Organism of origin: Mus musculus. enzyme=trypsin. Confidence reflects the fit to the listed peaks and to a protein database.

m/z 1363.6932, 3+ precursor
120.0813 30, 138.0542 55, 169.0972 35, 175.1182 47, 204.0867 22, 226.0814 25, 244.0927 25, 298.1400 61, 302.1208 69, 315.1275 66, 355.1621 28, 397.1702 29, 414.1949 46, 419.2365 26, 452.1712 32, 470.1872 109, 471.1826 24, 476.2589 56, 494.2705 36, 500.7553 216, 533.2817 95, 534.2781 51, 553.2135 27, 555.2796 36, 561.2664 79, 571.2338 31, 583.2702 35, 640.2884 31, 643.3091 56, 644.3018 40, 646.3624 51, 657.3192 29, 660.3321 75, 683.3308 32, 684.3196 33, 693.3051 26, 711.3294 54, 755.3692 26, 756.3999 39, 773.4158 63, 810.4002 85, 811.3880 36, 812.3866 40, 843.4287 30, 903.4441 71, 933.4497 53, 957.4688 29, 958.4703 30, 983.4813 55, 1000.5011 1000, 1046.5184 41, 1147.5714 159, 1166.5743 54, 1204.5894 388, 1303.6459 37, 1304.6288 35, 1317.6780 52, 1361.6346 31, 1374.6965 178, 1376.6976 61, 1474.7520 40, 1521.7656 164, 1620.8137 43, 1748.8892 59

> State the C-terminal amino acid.
Arginine, i.e. R.

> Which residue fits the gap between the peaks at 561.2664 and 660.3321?
The residue mass of valine (V) is 99.0684, which matches the gap of 99.0657.

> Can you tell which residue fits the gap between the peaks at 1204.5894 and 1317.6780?
Measured gap 113.0886 versus residue mass 113.0841: a match to leucine or isoleucine (L/I).

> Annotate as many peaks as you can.
175.1182 [y1 +R]; 419.2365 [y3 +PF]; 476.2589 [y4 +G]; 533.2817 [y5 +G]; 646.3624 [y6 +L]; 903.4441 [y8 +PC[+57.0215]]; 1000.5011 [y9 +P]; 500.7553 [y9++]; 1147.5714 [y10 +F]; 1204.5894 [y11 +G]; 1317.6780 [y12 +L]; 1374.6965 [y13 +G]; 1521.7656 [y14 +F]; 1620.8137 [y15 +V]; 1748.8892 [y17 +GA]; 561.2664 [b5]; 660.3321 [b6 +V]; 773.4158 [b7 +L]; 933.4497 [b8 +C[+57.0215]]; 1046.5184 [b9 +L]; 1303.6459 [b11 +QE]; 983.4813 [y9-NH3]; 643.3091 [b6-NH3]; 756.3999 [b7-NH3]; 169.0972 [internal PA]; 226.0814 [internal NE-H2O]; 244.0927 [internal NE]; 298.1400 [internal PAE]; 315.1275 [internal NEA]; 355.1621 [internal PAEG]; 414.1949 [internal VNEA]; 470.1872 [internal PAEGD]; 583.2702 [internal PAEGDI]; 120.0813 [Imm-F]

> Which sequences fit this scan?
FVNEAVLC[+57.0215]LQEGILATPAEGDIGAVFGLGFPPC[+57.0215]LGGPFR
Probability correct: 0.99

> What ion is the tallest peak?
That's y9 at m/z 1000.5011, in other words the last 9 residues (PPCLGGPFR), charge 1+.